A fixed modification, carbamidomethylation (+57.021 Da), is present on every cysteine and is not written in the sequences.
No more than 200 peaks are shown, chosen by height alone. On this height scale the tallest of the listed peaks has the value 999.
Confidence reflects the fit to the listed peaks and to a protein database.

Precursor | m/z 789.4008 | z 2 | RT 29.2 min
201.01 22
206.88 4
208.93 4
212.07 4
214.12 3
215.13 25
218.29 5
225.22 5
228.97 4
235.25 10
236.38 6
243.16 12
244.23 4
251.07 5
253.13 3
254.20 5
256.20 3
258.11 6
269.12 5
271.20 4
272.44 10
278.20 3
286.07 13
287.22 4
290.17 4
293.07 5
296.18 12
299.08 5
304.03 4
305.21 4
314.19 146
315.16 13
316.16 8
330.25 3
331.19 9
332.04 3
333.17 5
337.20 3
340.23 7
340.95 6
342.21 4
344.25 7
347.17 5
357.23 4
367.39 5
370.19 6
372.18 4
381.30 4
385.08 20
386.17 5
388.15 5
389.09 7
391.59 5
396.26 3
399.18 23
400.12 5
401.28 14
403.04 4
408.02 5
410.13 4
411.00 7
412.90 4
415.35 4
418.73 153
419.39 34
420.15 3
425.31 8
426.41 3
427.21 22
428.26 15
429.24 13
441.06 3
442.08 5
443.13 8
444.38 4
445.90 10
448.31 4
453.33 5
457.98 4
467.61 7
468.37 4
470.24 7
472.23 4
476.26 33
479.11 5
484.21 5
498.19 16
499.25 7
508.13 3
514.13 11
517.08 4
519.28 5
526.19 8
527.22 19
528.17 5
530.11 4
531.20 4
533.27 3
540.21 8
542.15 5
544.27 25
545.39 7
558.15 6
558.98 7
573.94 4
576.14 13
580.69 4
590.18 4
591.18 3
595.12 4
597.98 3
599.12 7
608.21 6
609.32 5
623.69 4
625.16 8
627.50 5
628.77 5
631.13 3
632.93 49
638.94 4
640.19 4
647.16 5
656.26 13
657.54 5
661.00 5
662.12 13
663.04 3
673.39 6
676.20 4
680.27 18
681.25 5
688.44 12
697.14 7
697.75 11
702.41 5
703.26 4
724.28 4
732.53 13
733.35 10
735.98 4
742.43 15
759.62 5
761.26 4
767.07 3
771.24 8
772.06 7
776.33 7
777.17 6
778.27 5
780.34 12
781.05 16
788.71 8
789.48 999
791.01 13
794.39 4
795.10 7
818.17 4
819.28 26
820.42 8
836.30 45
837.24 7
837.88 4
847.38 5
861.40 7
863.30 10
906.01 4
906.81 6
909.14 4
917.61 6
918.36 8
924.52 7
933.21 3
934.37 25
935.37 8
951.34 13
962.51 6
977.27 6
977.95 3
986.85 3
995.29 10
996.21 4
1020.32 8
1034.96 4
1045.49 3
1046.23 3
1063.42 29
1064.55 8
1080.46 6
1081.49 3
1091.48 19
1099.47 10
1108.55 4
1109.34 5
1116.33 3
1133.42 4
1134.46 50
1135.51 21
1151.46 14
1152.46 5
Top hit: LAEIAEDYEVNRR
Assignment confidence: 99%
Mods: none; Formula: C67H108N20O24; Monoisotopic mass: 1576.7845 Da; Intensity explained: 30%; Species: Bacillus subtilis; Observed mass: 1576.787 Da
Peak assignments:
y2: 331.19
y4: 544.27
y5: 673.39
y6: 836.30
y6²⁺: 418.73
y7: 951.34
y7²⁺: 476.26
y8: 1080.46
y9: 1151.46
y9²⁺: 576.14
y10²⁺: 632.93
b3: 314.19
b4: 427.21
b5: 498.19
b7: 742.43
y4-NH3: 527.22
y5-NH3: 656.26
y6-NH3: 819.28
y7-NH3: 934.37
y8-NH3: 1063.42
y9-NH3: 1134.46
b3-H2O: 296.18
a3: 286.07
a4: 399.18
b5 M+1: 499.25
y4-NH3 M+1: 528.17
y4 M+1: 545.39
y6-NH3 M+1: 820.42
y6 M+1: 837.24
y7-NH3 M+1: 935.37
y8-NH3 M+1: 1064.55
y8 M+1: 1081.49
y9-NH3 M+1: 1135.51
y9 M+1: 1152.46

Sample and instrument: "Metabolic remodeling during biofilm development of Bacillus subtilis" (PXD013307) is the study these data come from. Sample organism: Bacillus subtilis subsp. subtilis NCIB 3610 = ATCC 6051 = DSM 10. Proteolysis: trypsin. The data were collected using HCD fragmentation. Fragment m/z values are accurate only to about 0.5.